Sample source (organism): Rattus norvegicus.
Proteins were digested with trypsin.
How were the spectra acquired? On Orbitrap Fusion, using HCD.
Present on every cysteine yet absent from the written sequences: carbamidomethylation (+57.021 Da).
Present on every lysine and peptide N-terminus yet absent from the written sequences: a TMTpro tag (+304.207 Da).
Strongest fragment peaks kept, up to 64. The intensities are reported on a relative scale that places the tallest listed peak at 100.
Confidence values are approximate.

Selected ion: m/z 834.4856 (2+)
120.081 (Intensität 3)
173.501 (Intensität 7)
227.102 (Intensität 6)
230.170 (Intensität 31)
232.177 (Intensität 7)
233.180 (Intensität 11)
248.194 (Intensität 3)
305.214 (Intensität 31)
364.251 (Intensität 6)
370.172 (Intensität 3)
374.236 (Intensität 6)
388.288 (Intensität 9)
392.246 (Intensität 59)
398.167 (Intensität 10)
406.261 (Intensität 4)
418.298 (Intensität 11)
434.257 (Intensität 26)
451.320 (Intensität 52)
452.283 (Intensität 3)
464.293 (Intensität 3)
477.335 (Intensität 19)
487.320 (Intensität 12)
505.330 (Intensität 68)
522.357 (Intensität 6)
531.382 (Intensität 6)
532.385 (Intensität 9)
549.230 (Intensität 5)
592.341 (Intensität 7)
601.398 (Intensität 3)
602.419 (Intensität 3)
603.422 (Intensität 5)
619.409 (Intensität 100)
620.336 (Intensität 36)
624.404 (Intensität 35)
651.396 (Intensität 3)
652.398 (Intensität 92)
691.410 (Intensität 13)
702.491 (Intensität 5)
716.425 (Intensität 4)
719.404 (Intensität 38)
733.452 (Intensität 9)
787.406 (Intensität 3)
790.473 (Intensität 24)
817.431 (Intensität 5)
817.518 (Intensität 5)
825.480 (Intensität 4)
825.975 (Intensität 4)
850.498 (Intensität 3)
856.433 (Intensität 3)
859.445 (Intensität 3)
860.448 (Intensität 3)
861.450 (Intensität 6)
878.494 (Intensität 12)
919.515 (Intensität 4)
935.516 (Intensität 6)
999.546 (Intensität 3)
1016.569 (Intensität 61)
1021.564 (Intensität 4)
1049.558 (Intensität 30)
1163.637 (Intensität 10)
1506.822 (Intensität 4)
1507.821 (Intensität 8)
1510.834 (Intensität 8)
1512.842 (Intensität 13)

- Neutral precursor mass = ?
  Computed: 1666.957 Da. Method: (m/z − 1.00728) × 2.

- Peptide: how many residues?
  The peptide has 10 residues.

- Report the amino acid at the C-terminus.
  The residue is lysine (K).

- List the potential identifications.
  SLFPEGNPAK, 0.99

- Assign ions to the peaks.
  619.41 → y3+
652.40 → b3+
505.33 → b2+
1016.57 → y7+
392.25 → b1+
451.32 → y1+
624.40 → a3+
305.21 → tag ion
1049.56 → b7+
790.47 → y5+
477.34 → a2+
878.49 → b5+
487.32 → b2-H2O+
1163.64 → y8+
398.17 → int PEGN
733.45 → y4+
364.25 → a1+
522.36 → y2+
227.10 → int PE
935.52 → b6+
1021.56 → a7+
919.52 → y6+
825.98 → precursor-NH3++
716.43 → y4-NH3+
825.48 → precursor-H2O++
850.50 → a5+
999.55 → y7-NH3+
120.08 → imm(F)
601.40 → y3-H2O+

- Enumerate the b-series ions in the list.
  b1, b2, b3, b5, b6 and b7.